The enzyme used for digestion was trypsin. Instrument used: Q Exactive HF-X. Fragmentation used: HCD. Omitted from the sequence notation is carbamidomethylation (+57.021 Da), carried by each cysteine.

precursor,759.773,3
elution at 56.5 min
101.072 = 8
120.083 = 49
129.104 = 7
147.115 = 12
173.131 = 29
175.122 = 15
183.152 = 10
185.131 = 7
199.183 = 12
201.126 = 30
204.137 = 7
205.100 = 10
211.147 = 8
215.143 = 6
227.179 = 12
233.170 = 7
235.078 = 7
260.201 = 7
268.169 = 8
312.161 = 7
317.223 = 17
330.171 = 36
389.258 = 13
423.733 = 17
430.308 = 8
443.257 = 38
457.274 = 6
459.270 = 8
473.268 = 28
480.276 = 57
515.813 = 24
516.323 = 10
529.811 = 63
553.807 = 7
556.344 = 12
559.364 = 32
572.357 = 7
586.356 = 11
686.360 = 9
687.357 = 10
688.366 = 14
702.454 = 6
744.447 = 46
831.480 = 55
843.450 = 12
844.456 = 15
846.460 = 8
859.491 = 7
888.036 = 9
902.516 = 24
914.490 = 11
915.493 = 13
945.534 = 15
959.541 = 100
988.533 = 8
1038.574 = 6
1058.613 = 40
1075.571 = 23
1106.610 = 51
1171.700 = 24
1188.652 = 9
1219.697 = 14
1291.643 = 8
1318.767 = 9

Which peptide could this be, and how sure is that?
LPGLIAHQEVLFGASGQGLTIR
Reliability: 99%

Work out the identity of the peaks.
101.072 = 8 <Q immonium>
120.083 = 49 <F immonium>
129.104 = 7 <?>
147.115 = 12 <?>
173.131 = 29 <?>
175.122 = 15 <y1>
183.152 = 10 <a2>
185.131 = 7 <int(IA)>
199.183 = 12 <int(LI-CO)>
201.126 = 30 <?>
204.137 = 7 <?>
205.100 = 10 <int(FG)>
211.147 = 8 <b2>
215.143 = 6 <int(LT)>
227.179 = 12 <int(LI)>
233.170 = 7 <?>
235.078 = 7 <?>
260.201 = 7 <?>
268.169 = 8 <b3>
312.161 = 7 <?>
317.223 = 17 <?>
330.171 = 36 <?>
389.258 = 13 <y3>
423.733 = 17 <?>
430.308 = 8 <?>
443.257 = 38 <?>
457.274 = 6 <?>
459.270 = 8 <?>
473.268 = 28 <?>
480.276 = 57 <b9++>
515.813 = 24 <?>
516.323 = 10 <?>
529.811 = 63 <b10++>
553.807 = 7 <y11++>
556.344 = 12 <?>
559.364 = 32 <y5>
572.357 = 7 <?>
586.356 = 11 <b11++>
686.360 = 9 <?>
687.357 = 10 <?>
688.366 = 14 <?>
702.454 = 6 <?>
744.447 = 46 <y7>
831.480 = 55 <y8>
843.450 = 12 <?>
844.456 = 15 <?>
846.460 = 8 <?>
859.491 = 7 <?>
888.036 = 9 <?>
902.516 = 24 <y9>
914.490 = 11 <?>
915.493 = 13 <?>
945.534 = 15 <?>
959.541 = 100 <b9>
988.533 = 8 <?>
1038.574 = 6 <?>
1058.613 = 40 <b10>
1075.571 = 23 <?>
1106.610 = 51 <y11>
1171.700 = 24 <b11>
1188.652 = 9 <?>
1219.697 = 14 <y12>
1291.643 = 8 <?>
1318.767 = 9 <b12>

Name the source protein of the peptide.
4-hydroxy-tetrahydrodipicolinate reductase (dapB, A0A291KI08, Brochothrix thermosphacta), residues 211 to 232.